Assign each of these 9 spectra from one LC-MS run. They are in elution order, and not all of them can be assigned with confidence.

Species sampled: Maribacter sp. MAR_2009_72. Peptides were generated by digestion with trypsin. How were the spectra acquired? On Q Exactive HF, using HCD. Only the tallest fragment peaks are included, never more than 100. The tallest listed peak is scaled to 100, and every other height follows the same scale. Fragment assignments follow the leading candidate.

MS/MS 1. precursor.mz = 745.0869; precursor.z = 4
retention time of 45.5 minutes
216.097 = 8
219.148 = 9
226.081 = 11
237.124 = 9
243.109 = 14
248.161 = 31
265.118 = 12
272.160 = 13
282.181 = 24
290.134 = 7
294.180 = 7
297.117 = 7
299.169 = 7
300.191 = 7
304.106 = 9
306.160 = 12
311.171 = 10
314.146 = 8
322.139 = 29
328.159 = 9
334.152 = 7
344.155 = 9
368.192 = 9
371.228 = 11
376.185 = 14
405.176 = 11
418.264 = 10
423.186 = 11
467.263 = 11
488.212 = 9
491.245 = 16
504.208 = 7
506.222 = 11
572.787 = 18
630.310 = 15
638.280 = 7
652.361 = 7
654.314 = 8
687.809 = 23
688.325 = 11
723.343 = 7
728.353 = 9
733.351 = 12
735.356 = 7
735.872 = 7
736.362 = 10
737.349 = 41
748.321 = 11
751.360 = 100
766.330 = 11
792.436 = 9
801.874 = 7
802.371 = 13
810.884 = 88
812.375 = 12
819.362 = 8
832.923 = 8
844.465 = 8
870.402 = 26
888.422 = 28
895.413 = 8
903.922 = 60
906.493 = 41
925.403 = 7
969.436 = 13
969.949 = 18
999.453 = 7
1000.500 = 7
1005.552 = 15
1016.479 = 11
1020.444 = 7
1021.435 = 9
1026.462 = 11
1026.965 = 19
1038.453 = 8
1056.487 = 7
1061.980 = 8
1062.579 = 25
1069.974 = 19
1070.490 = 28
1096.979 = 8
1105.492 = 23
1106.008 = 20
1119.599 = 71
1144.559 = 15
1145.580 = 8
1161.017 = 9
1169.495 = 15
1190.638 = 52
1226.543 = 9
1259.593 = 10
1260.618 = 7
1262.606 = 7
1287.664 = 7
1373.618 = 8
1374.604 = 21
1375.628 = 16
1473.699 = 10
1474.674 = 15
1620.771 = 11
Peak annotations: 248.16 y2, 491.25 y4, 654.31 y5, 751.36 y6, 376.19 y6(2+), 888.42 y7, 1016.48 y8, 1144.56 y9, 572.79 y9(2+), 1259.59 y10, 630.31 y10(2+), 1374.60 y11, 687.81 y11(2+), 1473.70 y12, 737.35 y12(2+), 1620.77 y13, 810.88 y13(2+), 903.92 y14(2+), 969.44 y15(2+), 1026.46 y16(2+), 1069.97 y17(2+), 1105.49 y18(2+), 1226.54 y20(2+), 322.14 b3, 423.19 b4, 638.28 b6, 766.33 b7, 1038.45 b10, 1169.50 b11, 237.12 y4-18(2+), 733.35 y6-18, 870.40 y7-18, 999.45 y8-17, 728.35 y12-18(2+), 801.87 y13-18(2+), 802.37 y13-17(2+), 895.41 y14-17(2+), 1096.98 y18-17(2+), 1161.02 y19-17(2+), 405.18 b4-18, 506.22 b5-18, 748.32 b7-18, 819.36 b8-18, 1020.44 b10-18, 1021.44 b10-17, 216.10 internal-TN, 243.11 internal-NQ, 265.12 internal-YT, 306.16 internal-WF-28, 314.15 internal-NQA, 334.15 internal-WF, 344.16 internal-TNQ, 504.21 internal-PYNE, 1026.97 y16(2+) isotope
Leading candidate: TGYTTNQASNMWFVN[Deamidated]DKQHPYNETK with an M+2 precursor
Conf.: 90%
Monoisotopic mass: 2974.3192 Da
Neutral mass: 2976.318 Da (M+2 peak)

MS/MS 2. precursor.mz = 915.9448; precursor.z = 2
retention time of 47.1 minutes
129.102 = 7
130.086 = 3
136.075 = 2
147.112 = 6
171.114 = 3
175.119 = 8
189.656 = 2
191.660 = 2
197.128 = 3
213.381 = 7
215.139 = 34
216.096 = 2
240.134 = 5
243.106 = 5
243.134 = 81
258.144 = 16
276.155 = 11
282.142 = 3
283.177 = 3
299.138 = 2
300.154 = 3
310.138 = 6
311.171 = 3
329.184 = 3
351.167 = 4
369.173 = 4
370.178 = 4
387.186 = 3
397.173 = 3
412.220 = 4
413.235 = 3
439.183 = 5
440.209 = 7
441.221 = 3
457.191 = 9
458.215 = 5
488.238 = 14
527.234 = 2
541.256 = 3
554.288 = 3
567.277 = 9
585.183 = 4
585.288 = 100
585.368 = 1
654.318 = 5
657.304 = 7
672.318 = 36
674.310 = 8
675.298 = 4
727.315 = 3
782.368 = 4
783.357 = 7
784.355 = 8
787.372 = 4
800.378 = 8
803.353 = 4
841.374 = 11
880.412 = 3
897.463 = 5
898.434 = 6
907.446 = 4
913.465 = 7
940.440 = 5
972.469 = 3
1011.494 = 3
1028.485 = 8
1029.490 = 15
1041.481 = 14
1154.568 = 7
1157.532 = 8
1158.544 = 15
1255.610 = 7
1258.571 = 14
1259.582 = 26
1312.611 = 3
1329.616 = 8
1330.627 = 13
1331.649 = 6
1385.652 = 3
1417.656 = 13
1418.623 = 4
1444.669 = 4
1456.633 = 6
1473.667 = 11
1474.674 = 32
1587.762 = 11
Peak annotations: 147.11 y1, 276.16 y2, 488.24 y4, 585.29 y5, 672.32 y6, 800.38 y7, 913.47 y8, 1028.49 y9, 1157.53 y10, 1258.57 y11, 1329.62 y12, 1473.67 y14, 243.13 b2, 413.24 b4, 129.10 y1-18, 130.09 y1-17, 258.14 y2-18, 567.28 y5-18, 654.32 y6-18, 782.37 y7-18, 783.36 y7-17, 1456.63 y14-17, 1011.49 b10-18, 215.14 a2, 171.11 internal-IG, 216.10 internal-QS, 282.14 internal-SPP, 300.15 internal-EIG, 310.14 internal-PPD, 387.19 internal-EIGS, 397.17 internal-SPPD, 439.18 internal-PPDE, 784.36 y7-17 isotope, 1029.49 y9 isotope, 1158.54 y10 isotope, 1259.58 y11 isotope, 1330.63 y12 isotope, 1474.67 y14 isotope
Leading candidate: IEIGSATEDLQSPPDEK with an M+2 precursor
Conf.: 99%
Monoisotopic mass: 1827.8738 Da
Neutral mass: 1829.875 Da (M+2 peak)

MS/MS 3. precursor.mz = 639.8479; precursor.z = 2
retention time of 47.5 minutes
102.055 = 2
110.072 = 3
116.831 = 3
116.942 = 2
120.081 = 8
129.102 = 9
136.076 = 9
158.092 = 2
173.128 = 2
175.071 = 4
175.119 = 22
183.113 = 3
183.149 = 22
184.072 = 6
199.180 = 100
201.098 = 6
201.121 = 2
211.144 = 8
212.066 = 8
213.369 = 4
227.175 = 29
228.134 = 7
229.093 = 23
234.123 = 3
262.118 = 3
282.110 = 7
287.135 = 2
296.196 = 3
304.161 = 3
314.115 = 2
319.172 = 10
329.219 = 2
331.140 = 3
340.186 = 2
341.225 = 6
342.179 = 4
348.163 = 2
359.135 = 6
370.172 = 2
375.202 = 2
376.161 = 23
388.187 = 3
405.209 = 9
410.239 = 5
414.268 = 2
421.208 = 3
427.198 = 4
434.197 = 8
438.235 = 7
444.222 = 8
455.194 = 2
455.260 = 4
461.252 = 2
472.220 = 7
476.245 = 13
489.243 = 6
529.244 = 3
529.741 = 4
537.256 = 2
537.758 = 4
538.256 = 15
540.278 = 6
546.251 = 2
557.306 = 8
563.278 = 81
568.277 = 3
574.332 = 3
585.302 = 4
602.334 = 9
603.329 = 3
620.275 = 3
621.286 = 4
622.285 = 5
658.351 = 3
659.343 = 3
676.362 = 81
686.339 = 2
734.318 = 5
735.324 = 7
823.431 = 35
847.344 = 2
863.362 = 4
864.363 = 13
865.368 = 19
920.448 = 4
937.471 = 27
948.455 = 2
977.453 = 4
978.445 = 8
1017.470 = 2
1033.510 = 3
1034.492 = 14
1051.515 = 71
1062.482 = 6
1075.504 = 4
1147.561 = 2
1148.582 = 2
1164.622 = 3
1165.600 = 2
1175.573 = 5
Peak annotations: 175.12 y1, 304.16 y2, 405.21 y3, 476.25 y4, 563.28 y5, 676.36 y6, 823.43 y7, 937.47 y8, 1051.52 y9, 227.18 b2, 455.26 b4, 602.33 b5, 158.09 y1-17, 287.14 y2-17, 388.19 y3-17, 546.25 y5-17, 658.35 y6-18, 920.45 y8-17, 1033.51 y9-18, 1034.49 y9-17, 438.24 b4-17, 585.30 b5-17, 199.18 a2, 574.33 a5, 201.10 internal-NN-28, 228.13 internal-LN, 229.09 internal-NN, 234.12 internal-NF-28, 262.12 internal-NF, 342.18 internal-LNN, 375.20 internal-NFI, 376.16 internal-NNF, 489.24 internal-LNNF, 102.06 imm. E, 120.08 imm. F
Leading candidate: LLNNFISATER with an M+1 precursor
Conf.: 50%
Runners-up: LINNFISATER with an M+1 precursor [50%]
Neutral mass: 1277.681 Da (M+1 peak)

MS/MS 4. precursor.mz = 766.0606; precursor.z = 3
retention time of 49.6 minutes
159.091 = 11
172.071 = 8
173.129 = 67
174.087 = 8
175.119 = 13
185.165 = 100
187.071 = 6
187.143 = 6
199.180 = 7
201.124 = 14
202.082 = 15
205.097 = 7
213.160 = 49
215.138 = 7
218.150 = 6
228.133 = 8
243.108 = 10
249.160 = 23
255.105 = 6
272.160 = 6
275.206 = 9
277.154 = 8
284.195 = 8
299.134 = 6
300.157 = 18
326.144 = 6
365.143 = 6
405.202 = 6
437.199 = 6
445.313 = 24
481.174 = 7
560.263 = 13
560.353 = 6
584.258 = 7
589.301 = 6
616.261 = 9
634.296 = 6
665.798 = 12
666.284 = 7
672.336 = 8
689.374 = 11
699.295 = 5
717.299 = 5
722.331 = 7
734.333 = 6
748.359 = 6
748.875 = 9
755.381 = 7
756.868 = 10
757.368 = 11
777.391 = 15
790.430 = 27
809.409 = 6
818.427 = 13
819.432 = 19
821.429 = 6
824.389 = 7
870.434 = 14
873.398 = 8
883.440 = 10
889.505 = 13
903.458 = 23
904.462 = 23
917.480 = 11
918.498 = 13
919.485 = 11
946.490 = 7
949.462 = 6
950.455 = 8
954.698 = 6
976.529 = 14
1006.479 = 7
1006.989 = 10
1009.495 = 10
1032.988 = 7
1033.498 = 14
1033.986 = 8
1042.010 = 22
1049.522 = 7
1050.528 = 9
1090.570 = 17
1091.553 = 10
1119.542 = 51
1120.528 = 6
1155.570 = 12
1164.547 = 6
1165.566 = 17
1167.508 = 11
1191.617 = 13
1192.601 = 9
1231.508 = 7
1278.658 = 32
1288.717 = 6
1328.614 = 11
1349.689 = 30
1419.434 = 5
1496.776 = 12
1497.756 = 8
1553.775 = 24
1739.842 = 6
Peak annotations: 275.21 y2, 445.31 y4, 689.37 y6, 790.43 y7, 889.51 y8, 976.53 y9, 1090.57 y10, 1191.62 y11, 1278.66 y12, 1349.69 y13, 1496.78 y14, 748.88 y14(2+), 1553.78 y15, 777.39 y15(2+), 1739.84 y16, 870.43 y16(2+), 949.46 y18(2+), 1006.48 y19(2+), 1042.01 y20(2+), 213.16 b2, 284.20 b3, 946.49 b9, 272.16 y5-17(2+), 1032.99 y20-18(2+), 1033.50 y20-17(2+), 185.17 a2, 243.11 internal-ANG, 159.09 imm. W, 1006.99 y19(2+) isotope
Leading candidate: VIANGTWGFASTNSVTEDGIKK with an M+1 precursor
Conf.: 99%
Monoisotopic mass: 2294.1543 Da
Neutral mass: 2295.160 Da (M+1 peak)

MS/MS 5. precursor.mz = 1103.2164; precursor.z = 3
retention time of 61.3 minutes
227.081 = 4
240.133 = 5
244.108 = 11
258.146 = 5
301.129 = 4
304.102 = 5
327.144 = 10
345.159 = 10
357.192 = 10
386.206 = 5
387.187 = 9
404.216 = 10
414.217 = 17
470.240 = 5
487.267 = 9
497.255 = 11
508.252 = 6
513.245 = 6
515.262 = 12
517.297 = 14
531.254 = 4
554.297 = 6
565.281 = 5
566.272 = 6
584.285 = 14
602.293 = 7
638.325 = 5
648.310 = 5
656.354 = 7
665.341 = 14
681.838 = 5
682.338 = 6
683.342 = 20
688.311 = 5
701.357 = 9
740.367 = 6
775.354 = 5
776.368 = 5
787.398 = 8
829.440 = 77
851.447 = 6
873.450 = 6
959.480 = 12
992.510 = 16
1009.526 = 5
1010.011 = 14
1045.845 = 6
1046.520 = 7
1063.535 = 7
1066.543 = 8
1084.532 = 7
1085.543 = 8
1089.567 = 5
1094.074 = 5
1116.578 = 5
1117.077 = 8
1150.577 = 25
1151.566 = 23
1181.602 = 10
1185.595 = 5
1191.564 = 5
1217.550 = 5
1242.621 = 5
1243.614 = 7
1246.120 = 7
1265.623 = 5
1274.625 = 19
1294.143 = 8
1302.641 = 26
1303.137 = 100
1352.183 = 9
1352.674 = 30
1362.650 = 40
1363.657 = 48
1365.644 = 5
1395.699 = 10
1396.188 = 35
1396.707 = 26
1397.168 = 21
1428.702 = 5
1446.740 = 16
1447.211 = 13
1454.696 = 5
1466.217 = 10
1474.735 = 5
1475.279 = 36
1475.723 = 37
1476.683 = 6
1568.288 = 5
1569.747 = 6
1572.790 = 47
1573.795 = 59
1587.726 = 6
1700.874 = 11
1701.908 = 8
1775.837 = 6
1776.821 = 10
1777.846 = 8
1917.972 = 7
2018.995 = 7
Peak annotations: 404.22 y3, 517.30 y4, 829.44 y7, 992.51 y8, 1063.54 y9, 1150.58 y10, 1265.62 y11, 1362.65 y12, 681.84 y12(2+), 1572.79 y14, 1700.87 y15, 1009.53 y18(2+), 1116.58 y20(2+), 1302.64 y24(2+), 1352.18 y25(2+), 1395.70 y26(2+), 1474.74 y28(2+), 357.19 b3, 414.22 b4, 515.26 b5, 602.29 b6, 701.36 b7, 1475.72 b15, 258.15 y2-18, 386.21 y3-18, 387.19 y3-17, 1046.52 y9-17, 1294.14 y24-17(2+), 1466.22 y28-17(2+), 497.26 b5-18, 584.29 b6-18, 683.34 b7-18, 740.37 b8-18, 487.27 a5, 327.14 internal-WGT-18, 345.16 internal-WGT, 554.30 internal-PSQLQ, 682.34 y12(2+) isotope, 1117.08 y20(2+) isotope, 1303.14 y24(2+) isotope, 1352.67 y25(2+) isotope, 1363.66 y12 isotope, 1573.80 y14 isotope
Leading candidate: GLWGTSVGGEETLTSEKPLPDSAYPSQLQEK with an M+3 precursor
Conf.: 99%
Monoisotopic mass: 3303.6147 Da
Neutral mass: 3306.627 Da (M+3 peak)

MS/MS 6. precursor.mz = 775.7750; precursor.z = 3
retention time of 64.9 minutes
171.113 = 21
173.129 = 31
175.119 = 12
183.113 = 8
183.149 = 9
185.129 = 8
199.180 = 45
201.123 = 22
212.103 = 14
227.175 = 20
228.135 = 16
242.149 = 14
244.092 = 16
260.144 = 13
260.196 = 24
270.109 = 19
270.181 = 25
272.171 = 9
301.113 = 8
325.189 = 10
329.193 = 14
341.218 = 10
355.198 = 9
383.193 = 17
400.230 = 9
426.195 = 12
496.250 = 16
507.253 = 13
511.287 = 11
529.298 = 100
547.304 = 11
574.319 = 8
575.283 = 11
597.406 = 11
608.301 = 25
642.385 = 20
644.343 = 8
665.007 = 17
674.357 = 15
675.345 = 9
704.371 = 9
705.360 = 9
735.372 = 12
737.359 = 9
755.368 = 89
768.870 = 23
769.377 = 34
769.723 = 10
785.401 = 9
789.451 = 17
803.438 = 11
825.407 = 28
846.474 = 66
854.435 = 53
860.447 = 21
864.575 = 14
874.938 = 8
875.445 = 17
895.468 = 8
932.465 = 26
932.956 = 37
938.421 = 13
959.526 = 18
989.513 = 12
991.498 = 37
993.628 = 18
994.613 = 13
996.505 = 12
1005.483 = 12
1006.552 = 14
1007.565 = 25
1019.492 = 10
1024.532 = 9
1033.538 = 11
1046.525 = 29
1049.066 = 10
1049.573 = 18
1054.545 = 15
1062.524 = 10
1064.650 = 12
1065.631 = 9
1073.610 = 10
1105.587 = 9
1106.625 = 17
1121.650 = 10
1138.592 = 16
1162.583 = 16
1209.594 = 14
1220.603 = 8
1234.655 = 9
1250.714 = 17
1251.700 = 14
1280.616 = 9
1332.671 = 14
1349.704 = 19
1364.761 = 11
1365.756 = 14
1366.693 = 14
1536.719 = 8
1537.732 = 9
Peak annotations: 260.20 y2, 529.30 y5, 642.39 y6, 789.45 y7, 846.47 y8, 1073.61 y10, 1049.07 y20(2+), 227.18 b2, 597.41 b5, 864.58 b8, 993.63 b9, 1064.65 b10, 1121.65 b11, 1250.71 b12, 1364.76 b13, 511.29 y5-18, 674.36 b13-17(2+), 199.18 a2, 270.11 internal-PGD, 301.11 internal-GEN, 383.19 internal-LPGD, 1049.57 y20(2+) isotope, 1365.76 b13 isotope
Leading candidate: IILTRPAVEAGENLGFLPGDLK with an M+2 precursor
Conf.: 99%
Monoisotopic mass: 2322.2947 Da
Neutral mass: 2324.303 Da (M+2 peak)

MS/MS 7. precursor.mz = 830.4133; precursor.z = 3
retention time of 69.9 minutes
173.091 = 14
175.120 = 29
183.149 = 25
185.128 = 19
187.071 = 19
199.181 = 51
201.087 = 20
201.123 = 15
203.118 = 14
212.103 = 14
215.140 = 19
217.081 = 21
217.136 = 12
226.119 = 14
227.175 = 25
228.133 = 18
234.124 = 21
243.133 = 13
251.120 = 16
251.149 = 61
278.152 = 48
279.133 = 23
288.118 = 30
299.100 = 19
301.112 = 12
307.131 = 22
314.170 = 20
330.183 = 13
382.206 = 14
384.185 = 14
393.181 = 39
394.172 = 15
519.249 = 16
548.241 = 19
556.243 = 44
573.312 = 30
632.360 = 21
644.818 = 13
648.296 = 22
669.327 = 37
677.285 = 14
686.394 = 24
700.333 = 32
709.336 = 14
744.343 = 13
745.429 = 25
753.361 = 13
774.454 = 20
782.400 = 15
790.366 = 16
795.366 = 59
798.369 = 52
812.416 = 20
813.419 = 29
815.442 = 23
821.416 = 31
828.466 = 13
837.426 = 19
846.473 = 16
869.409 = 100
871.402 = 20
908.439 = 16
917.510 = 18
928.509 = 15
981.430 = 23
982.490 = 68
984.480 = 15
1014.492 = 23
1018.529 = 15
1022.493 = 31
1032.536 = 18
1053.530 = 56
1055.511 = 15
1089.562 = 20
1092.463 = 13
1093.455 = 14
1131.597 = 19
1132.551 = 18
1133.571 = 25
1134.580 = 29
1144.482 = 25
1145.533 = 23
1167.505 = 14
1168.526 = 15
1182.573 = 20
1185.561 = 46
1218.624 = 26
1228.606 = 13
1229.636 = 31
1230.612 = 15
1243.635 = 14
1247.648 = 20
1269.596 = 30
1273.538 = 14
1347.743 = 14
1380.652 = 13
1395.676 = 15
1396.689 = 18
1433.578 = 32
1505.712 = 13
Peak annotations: 278.15 y2, 393.18 y3, 556.24 y4, 669.33 y5, 798.37 y6, 869.41 y7, 982.49 y8, 1053.53 y9, 1182.57 y10, 1269.60 y11, 251.15 b2, 632.36 b6, 745.43 b7, 846.47 b8, 917.51 b9, 1032.54 b10, 1089.56 b11, 1218.62 b12, 1505.71 b15, 753.36 b15(2+), 1380.65 y12-18, 828.47 b8-18, 644.82 b13-17(2+), 709.34 b14-17(2+), 288.12 internal-TAN[Deamidated], 314.17 internal-EAL, 382.21 internal-PLGN
Leading candidate: LHPLGNLTAN[Deamidated]GESEALAELYDMK with an M+2 precursor
Conf.: 90%
Monoisotopic mass: 2486.1999 Da
Neutral mass: 2488.218 Da (M+2 peak)

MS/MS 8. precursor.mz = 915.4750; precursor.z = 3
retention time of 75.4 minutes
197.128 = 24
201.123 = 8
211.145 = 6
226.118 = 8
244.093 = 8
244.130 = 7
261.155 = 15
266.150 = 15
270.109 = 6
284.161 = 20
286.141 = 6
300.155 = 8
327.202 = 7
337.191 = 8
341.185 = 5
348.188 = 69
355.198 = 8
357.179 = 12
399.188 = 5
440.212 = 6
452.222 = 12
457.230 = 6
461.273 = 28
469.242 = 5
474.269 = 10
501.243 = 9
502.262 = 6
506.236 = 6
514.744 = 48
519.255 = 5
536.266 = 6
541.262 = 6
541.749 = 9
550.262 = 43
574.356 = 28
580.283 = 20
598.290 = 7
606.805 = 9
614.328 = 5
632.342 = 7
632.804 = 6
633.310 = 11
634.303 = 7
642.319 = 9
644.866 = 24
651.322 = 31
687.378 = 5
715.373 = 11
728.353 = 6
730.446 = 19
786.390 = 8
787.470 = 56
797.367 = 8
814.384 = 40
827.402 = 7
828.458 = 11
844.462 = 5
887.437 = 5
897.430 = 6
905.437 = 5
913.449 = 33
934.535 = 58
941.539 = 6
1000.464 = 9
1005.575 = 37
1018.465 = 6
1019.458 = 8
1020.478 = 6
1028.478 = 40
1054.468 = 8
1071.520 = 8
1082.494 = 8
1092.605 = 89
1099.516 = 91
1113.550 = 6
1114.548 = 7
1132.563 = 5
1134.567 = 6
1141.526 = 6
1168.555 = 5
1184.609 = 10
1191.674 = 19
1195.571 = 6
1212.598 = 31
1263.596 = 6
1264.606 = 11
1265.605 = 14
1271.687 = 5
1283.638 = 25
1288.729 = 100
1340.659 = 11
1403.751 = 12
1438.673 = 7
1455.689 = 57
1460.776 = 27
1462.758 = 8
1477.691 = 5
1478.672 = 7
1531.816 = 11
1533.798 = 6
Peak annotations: 261.16 y2, 348.19 y3, 461.27 y4, 574.36 y5, 730.45 y7, 787.47 y8, 934.54 y9, 1005.58 y10, 1092.61 y11, 1191.67 y12, 1288.73 y13, 644.87 y13(2+), 1403.75 y14, 1460.78 y15, 1531.82 y16, 452.22 b4, 580.28 b5, 651.32 b6, 814.38 b7, 913.45 b8, 457.23 b8(2+), 1028.48 b9, 514.74 b9(2+), 1099.52 b10, 550.26 b10(2+), 1212.60 b11, 606.81 b11(2+), 1283.64 b12, 642.32 b12(2+), 1340.66 b13, 1455.69 b14, 728.35 b14(2+), 905.44 b18(2+), 244.13 y2-17, 633.31 b6-18, 1082.49 b10-17, 541.26 b10-18(2+), 541.75 b10-17(2+), 1195.57 b11-17, 598.29 b11-17(2+), 786.39 a7, 1071.52 a10, 1184.61 a11, 197.13 internal-PV, 201.12 internal-SL, 244.09 internal-AGD, 266.15 internal-PVS-18, 270.11 internal-GDP, 284.16 internal-PVS, 286.14 internal-VDA, 300.16 internal-DAL, 327.20 internal-GGVL, 355.20 internal-PVSA, 357.18 internal-LAGD, 399.19 internal-DPVS, 502.26 internal-PVSAF
Leading candidate: NSLHQAYVDALAGDPVSAFGGVLISNK with an M+1 precursor
Conf.: 99%
Monoisotopic mass: 2742.3977 Da
Neutral mass: 2743.403 Da (M+1 peak)

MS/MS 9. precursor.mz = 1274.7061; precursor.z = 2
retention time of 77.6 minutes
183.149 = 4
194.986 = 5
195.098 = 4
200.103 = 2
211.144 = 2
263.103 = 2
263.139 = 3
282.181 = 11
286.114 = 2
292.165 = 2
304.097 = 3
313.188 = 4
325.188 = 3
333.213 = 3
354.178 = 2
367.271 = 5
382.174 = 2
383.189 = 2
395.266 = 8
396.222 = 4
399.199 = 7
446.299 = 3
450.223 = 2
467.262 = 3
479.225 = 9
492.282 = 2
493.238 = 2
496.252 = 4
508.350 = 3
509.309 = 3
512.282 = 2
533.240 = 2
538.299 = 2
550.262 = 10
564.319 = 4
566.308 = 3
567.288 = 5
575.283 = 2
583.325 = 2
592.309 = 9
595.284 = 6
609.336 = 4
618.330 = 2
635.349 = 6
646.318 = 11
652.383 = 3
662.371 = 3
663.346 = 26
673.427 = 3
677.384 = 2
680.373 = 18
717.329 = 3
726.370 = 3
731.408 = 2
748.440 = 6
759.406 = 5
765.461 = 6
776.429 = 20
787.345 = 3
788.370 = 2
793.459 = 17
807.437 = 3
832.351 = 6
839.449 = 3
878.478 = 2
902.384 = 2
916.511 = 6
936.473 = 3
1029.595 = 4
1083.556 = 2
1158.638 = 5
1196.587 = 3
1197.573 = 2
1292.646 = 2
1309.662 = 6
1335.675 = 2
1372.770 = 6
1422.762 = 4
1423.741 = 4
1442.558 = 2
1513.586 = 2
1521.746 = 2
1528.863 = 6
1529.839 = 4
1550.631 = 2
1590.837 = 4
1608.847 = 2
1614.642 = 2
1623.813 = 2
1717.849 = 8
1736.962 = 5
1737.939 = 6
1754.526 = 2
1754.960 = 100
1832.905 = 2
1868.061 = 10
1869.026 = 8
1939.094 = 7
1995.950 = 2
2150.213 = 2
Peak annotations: 333.21 y3, 446.30 y4, 673.43 y6, 916.51 y8, 1029.60 y9, 1158.64 y10, 1372.77 y12, 1528.86 y14, 1754.96 y16, 1939.09 y18, 399.20 b4, 496.25 b5, 609.34 b6, 680.37 b7, 793.46 b8, 1737.94 y16-17, 382.17 b4-17, 479.23 b5-17, 592.31 b6-17, 663.35 b7-17, 776.43 b8-17, 652.38 a7, 765.46 a8, 183.15 internal-PI-28, 211.14 internal-PI, 282.18 internal-PIA, 286.11 internal-GNN, 325.19 internal-NPI, 395.27 internal-PIAI, 396.22 internal-NPIA
Leading candidate: IGNNPIAIPEGVTIEINENIISVK with an M+1 precursor
Conf.: 99%
Monoisotopic mass: 2546.3956 Da
Neutral mass: 2547.398 Da (M+1 peak)